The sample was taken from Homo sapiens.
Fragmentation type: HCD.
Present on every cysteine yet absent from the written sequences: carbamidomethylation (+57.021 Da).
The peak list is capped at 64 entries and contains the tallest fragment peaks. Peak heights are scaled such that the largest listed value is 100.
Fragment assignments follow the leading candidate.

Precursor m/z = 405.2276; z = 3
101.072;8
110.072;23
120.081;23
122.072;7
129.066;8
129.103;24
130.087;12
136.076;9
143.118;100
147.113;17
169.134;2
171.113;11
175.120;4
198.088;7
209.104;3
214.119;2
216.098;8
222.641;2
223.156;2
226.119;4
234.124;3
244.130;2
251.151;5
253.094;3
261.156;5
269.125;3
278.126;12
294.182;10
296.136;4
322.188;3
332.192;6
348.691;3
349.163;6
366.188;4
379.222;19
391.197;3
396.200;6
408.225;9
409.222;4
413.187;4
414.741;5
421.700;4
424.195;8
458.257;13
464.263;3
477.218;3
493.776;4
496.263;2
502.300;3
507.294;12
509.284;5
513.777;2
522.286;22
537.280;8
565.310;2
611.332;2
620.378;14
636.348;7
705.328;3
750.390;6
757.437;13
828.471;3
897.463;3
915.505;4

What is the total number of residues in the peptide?
12 amino acid residues.

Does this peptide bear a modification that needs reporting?
No reportable modification.

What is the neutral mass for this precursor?
Take the m/z, subtract 1.00728, multiply what remains by 3, and you get 1212.661 Da.

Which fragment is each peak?
y1 +K: 147.113
y2 +F: 294.182
y3 +N: 408.225
y4 +V: 507.294
y5 +L: 620.378
y6 +H: 757.437
y6²⁺: 379.222
y7 +A: 828.471
y7²⁺: 414.741
y8 +S: 915.505
y8²⁺: 458.257
y9²⁺ +A: 493.776
y10²⁺ +G: 522.286
b2 +GI: 171.113
y1-H2O: 129.103
y1-NH3: 130.087
y3-NH3: 391.197
y10-NH3²⁺: 513.777
a2: 143.118
internal GA-CO: 101.072
internal GA: 129.066
internal GAS-H2O: 198.088
internal AH: 209.104
internal VN: 214.119
internal GAS: 216.098
internal HL-CO: 223.156
internal HL: 251.151
internal SAH-H2O: 278.126
internal SAH: 296.136
internal AHL: 322.188
internal SAHL: 409.222
internal HLVN: 464.263
immonium H: 110.072
immonium F: 120.081

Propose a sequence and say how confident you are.
GIGASAHLVNFK
Certainty: secure
Also possible: none close

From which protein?
Nicotinamide phosphoribosyltransferase (NAMPT, P43490), residues 205 to 216.